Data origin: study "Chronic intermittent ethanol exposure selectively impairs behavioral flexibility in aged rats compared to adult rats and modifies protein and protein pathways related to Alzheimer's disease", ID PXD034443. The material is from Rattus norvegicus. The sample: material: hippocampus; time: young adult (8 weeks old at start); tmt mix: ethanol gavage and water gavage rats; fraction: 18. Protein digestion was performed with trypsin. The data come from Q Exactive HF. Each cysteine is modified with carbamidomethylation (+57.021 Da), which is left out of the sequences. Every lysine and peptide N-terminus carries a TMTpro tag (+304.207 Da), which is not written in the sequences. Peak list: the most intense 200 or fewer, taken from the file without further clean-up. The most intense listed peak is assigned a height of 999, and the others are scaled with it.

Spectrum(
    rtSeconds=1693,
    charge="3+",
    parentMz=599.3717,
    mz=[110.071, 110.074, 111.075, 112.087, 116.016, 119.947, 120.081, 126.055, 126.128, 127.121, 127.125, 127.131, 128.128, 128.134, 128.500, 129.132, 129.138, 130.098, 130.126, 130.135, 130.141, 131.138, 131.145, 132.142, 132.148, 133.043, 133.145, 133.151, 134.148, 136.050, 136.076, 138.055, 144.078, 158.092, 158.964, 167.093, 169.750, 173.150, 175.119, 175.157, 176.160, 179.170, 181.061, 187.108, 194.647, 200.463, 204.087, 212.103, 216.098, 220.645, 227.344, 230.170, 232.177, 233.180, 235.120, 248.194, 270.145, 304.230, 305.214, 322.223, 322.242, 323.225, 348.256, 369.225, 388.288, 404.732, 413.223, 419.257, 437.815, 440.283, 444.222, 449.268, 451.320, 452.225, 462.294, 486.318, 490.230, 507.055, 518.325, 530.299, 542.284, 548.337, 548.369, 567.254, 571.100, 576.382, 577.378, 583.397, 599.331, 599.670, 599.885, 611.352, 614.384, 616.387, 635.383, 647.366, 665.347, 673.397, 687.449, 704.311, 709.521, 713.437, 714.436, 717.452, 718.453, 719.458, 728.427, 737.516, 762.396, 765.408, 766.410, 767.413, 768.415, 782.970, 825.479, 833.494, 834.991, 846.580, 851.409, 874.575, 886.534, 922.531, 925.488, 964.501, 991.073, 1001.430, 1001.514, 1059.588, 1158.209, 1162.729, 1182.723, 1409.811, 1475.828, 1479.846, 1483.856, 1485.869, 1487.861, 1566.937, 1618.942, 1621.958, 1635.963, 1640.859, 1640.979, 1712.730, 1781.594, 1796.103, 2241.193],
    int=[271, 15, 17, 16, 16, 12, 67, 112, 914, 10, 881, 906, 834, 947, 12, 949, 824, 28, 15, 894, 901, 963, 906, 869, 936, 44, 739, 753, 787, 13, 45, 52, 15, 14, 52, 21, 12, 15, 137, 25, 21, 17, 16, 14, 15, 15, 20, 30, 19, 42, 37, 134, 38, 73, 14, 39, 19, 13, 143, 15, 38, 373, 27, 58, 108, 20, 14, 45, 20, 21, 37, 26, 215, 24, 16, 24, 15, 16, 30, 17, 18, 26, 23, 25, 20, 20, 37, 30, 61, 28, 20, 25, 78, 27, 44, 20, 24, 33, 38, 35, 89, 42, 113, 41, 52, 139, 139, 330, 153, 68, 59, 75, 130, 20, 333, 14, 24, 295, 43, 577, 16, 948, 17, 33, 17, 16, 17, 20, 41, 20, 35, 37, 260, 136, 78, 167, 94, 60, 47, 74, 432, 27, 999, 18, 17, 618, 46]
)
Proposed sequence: KHPPNYK [firm, 99%]
Explained intensity: 74% | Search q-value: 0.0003 | Order not fixed by the main ion series: none
Annotated peaks: 451.320 is y1 +K | 614.384 is y2 +Y | 728.427 is y3 +N | 825.479 is y4 +P | 922.531 is y5 +P | 1059.588 is y6 +H | 530.299 is y6^2 | 737.516 is b1 +K | 874.575 is b2 +H | 486.318 is b3^2 +P | 1182.723 is b5 +PN | 673.397 is b6^2 +Y | 404.732 is y4-NH3^2 | 709.521 is a1 | 846.580 is a2 | 1796.103 is precursor | 110.071 is Imm-H | 136.076 is Imm-Y | 305.214 is cleaved tag | 126.128 is reporter | 127.121 is reporter | 127.125 is reporter | 127.131 is reporter | 128.128 is reporter | 128.134 is reporter | 129.132 is reporter | 129.138 is reporter | 130.135 is reporter | 130.141 is reporter | 131.138 is reporter | 131.145 is reporter | 132.142 is reporter | 132.148 is reporter | 133.145 is reporter | 133.151 is reporter | 134.148 is reporter | 111.075 is Imm-H 13C